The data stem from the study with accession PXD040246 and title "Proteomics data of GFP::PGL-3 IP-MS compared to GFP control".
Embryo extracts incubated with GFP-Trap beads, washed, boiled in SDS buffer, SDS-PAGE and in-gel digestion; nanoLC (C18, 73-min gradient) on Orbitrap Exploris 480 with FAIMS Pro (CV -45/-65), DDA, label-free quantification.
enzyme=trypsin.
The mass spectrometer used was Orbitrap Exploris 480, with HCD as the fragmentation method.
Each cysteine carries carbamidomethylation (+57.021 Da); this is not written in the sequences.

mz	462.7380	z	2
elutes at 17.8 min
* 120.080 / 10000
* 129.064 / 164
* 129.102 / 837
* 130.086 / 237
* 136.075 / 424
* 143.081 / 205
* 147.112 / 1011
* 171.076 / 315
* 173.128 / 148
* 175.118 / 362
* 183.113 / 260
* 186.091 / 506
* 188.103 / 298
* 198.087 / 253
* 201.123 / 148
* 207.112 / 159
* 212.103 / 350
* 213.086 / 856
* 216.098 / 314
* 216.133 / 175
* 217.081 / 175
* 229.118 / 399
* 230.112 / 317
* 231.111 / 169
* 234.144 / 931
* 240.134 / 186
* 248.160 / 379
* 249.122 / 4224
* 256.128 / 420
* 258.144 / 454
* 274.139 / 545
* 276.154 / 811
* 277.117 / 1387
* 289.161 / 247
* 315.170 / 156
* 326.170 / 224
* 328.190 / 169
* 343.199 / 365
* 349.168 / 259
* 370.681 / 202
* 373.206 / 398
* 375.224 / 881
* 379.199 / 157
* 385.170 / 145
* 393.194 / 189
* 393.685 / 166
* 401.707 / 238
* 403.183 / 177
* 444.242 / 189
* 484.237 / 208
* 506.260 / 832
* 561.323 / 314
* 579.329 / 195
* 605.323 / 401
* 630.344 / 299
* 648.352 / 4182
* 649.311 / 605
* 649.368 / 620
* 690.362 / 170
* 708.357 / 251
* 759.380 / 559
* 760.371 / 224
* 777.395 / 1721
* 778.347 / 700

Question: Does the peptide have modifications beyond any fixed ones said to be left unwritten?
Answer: None.

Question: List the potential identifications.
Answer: FESSVVEK (prob. 99%)

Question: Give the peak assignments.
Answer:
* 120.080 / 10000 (immonium F)
* 129.064 / 164 (?)
* 129.102 / 837 (y1-H2O)
* 130.086 / 237 (y1-NH3)
* 136.075 / 424 (?)
* 143.081 / 205 (?)
* 147.112 / 1011 (y1)
* 171.076 / 315 (?)
* 173.128 / 148 (?)
* 175.118 / 362 (?)
* 183.113 / 260 (?)
* 186.091 / 506 (?)
* 188.103 / 298 (?)
* 198.087 / 253 (?)
* 201.123 / 148 (VE-CO internal)
* 207.112 / 159 (?)
* 212.103 / 350 (?)
* 213.086 / 856 (?)
* 216.098 / 314 (?)
* 216.133 / 175 (?)
* 217.081 / 175 (ES internal)
* 229.118 / 399 (VE internal)
* 230.112 / 317 (?)
* 231.111 / 169 (?)
* 234.144 / 931 (?)
* 240.134 / 186 (?)
* 248.160 / 379 (?)
* 249.122 / 4224 (a2)
* 256.128 / 420 (SSV-H2O internal)
* 258.144 / 454 (y2-H2O)
* 274.139 / 545 (SSV internal)
* 276.154 / 811 (y2)
* 277.117 / 1387 (b2)
* 289.161 / 247 (?)
* 315.170 / 156 (?)
* 326.170 / 224 (?)
* 328.190 / 169 (?)
* 343.199 / 365 (?)
* 349.168 / 259 (?)
* 370.681 / 202 (?)
* 373.206 / 398 (SSVV internal)
* 375.224 / 881 (y3)
* 379.199 / 157 (?)
* 385.170 / 145 (?)
* 393.194 / 189 (?)
* 393.685 / 166 (?)
* 401.707 / 238 (?)
* 403.183 / 177 (ESSV internal)
* 444.242 / 189 (?)
* 484.237 / 208 (?)
* 506.260 / 832 (?)
* 561.323 / 314 (y5)
* 579.329 / 195 (?)
* 605.323 / 401 (?)
* 630.344 / 299 (y6-H2O)
* 648.352 / 4182 (y6)
* 649.311 / 605 (b6)
* 649.368 / 620 (?)
* 690.362 / 170 (?)
* 708.357 / 251 (?)
* 759.380 / 559 (y7-H2O)
* 760.371 / 224 (y7-NH3)
* 777.395 / 1721 (y7)
* 778.347 / 700 (?)

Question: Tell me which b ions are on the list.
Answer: b2 and b6.

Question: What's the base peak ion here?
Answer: m/z 120.080: immonium F, the immonium ion of phenylalanine.

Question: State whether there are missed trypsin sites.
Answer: Missed sites: 0.

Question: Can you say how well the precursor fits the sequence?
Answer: The expected m/z is 462.7373, making the error +1.6 ppm.